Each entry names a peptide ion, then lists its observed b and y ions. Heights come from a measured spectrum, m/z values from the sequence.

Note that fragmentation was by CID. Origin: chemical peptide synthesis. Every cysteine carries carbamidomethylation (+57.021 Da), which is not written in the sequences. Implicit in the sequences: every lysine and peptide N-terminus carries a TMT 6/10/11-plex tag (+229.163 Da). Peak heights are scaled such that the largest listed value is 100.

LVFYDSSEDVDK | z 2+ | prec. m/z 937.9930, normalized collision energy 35
343.254 24 b1
376.276 61 y1
442.323 35 b2
491.303 11 y2
562.269 2 y8++
589.391 31 b3
590.371 48 y3
705.398 18 y4
717.335 1 y10++
752.454 17 b4
766.870 2 y11++
834.441 7 y5
867.481 100 b5
921.473 10 y6
954.513 9 b6
1008.505 91 y7
1041.545 5 b7
1123.532 28 y8
1170.588 10 b8
1285.615 49 b9
1286.595 52 y9
1384.683 9 b10
1433.663 40 y10
1499.710 51 b11
1532.732 23 y11

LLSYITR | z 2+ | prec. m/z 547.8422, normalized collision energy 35
175.119 32 y1
276.167 6 y2
343.254 56 b1
389.251 6 y3
456.338 45 b2
552.314 8 y4
639.346 45 y5
706.434 96 b4
752.430 92 y6
819.518 100 b5
920.565 57 b6

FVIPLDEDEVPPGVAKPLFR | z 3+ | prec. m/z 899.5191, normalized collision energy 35
377.239 4 b1
445.295 2 y5++
476.307 11 b2
530.347 1 y7++
532.324 6 y4
558.858 5 y8++
589.391 25 b3
607.385 8 y9++
655.911 100 y10++
705.445 10 y11++
769.966 6 y12++
799.528 6 b5
827.480 5 y13++
889.582 6 y5
914.555 8 b6
960.619 3 y6
1006.057 2 y16++
1043.597 2 b7
1054.583 13 y17++
1059.688 2 y7
1083.117 5 b16++
1111.125 5 y18++
1116.709 4 y8
1158.624 7 b8
1160.659 6 y19++
1188.185 1 b18++
1213.762 6 y9
1261.719 7 b19++
1287.667 13 b9
1310.815 28 y10
1386.735 20 b10
1409.883 1 y11

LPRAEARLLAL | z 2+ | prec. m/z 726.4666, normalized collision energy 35
316.223 5 y3
343.254 45 b1
393.248 4 y7++
434.266 3 b6++
440.307 1 b2
506.817 3 y9++
512.317 21 b7++
555.343 28 y10++
568.859 21 b8++
585.408 2 y5
596.408 16 b3
625.401 34 b9++
656.445 100 y6
660.919 64 b10++
667.445 4 b4
785.488 6 y7
796.488 68 b5
856.525 14 y8
867.525 3 b6
1023.626 7 b7
1109.679 13 y10
1249.794 1 b9

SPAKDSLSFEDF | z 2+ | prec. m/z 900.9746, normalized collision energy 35
317.202 3 b1
522.808 4 b6++
579.350 9 b7++
622.866 11 b8++
696.400 8 b9++
742.877 2 y11++
760.922 21 b10++
818.435 100 b11++
842.550 2 b4
844.372 2 y7
957.577 11 b5
1044.609 1 b6
1157.693 2 b7
1484.747 8 y11

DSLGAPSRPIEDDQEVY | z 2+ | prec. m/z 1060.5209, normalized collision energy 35
345.197 8 b1
432.229 4 b2
507.283 3 b8++
545.313 5 b3
602.335 10 b4
612.351 2 b10++
673.372 17 b5
676.872 10 b11++
734.386 38 b12++
791.899 100 b13++
855.928 16 b14++
857.457 3 b7
897.347 2 y7
920.450 100 b15++
969.984 60 b16++
1013.558 7 b8
1107.484 2 y9
1223.695 2 b10
1263.585 1 y10
1352.737 3 b11
1447.670 14 y12
1467.764 4 b12
1518.707 2 y13
1575.729 7 y14
1582.791 5 b13
1688.813 2 y15
1775.845 9 y16

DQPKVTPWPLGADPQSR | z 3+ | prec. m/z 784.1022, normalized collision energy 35
345.197 5 b1
464.287 3 b4++
470.746 2 y9++
473.256 2 b2
487.262 50 y4
513.821 6 b5++
564.345 11 b6++
612.871 1 b7++
705.911 22 b8++
712.370 1 y13++
730.348 5 y7
754.437 3 b9++
810.979 7 b10++
839.490 3 b11++
843.432 1 y8
875.009 3 b12++
927.566 1 b4
932.522 100 b13++
939.525 2 y15++
940.485 15 y9
1003.555 2 y16++
1026.635 3 b5
1088.594 1 b16++
1126.564 2 y10
1127.682 5 b6
1223.617 7 y11
1224.735 3 b7
1324.664 1 y12
1410.815 3 b8

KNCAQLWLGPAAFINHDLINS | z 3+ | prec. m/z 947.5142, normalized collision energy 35
431.254 3 b3++
446.261 2 y4
466.773 8 b4++
530.802 45 b5++
572.293 3 y10++
587.428 49 b1
607.812 2 y11++
656.338 8 y12++
680.384 100 b7++
684.849 5 y13++
698.347 8 y6
701.471 5 b2
736.926 71 b8++
741.391 5 y14++
765.437 82 b9++
812.390 11 y7
813.963 6 b10++
834.431 9 y15++
849.482 15 b11++
861.502 9 b3
885.000 29 b12++
890.973 6 y16++
925.474 29 y8
932.539 9 b4
958.534 9 b13++
990.521 3 y18++
1015.077 11 b14++
1060.597 8 b5
1070.536 2 y19++
1072.098 15 b15++
1072.542 22 y9
1127.557 3 y20++
1140.627 8 b16++
1143.579 6 y10
1173.681 11 b6
1198.141 6 b17++
1214.616 2 y11
1254.683 17 b18++
1311.669 37 y12
1359.761 6 b7
1368.246 2 b20++
1368.691 26 y13
1472.845 8 b8
1481.775 9 y14
1529.866 6 b9
1667.854 3 y15

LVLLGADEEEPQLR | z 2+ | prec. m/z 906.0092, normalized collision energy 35
343.254 35 b1
416.262 2 y3
442.323 58 b2
513.314 81 y4
555.407 79 b3
642.357 41 y5
668.491 64 b4
685.352 1 y12++
725.512 23 b5
734.886 3 y13++
771.400 23 y6
796.549 20 b6
900.442 5 y7
911.576 39 b7
1015.469 20 y8
1040.619 19 b8
1086.506 18 y9
1143.528 100 y10
1169.661 33 b9
1256.612 52 y11
1298.704 69 b10
1369.696 45 y12
1395.757 1 b11
1468.764 34 y13
1523.815 5 b12
1636.900 8 b13

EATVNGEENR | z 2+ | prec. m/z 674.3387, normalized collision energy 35
289.162 78 y2
359.213 48 b1
418.204 53 y3
430.250 19 b2
531.298 38 b3
547.247 5 y4
604.269 28 y5
630.366 57 b4
718.311 27 y6
744.409 24 b5
801.430 13 b6
817.380 25 y7
918.428 37 y8
930.473 71 b7
989.465 61 y9
1059.516 100 b8
1173.558 32 b9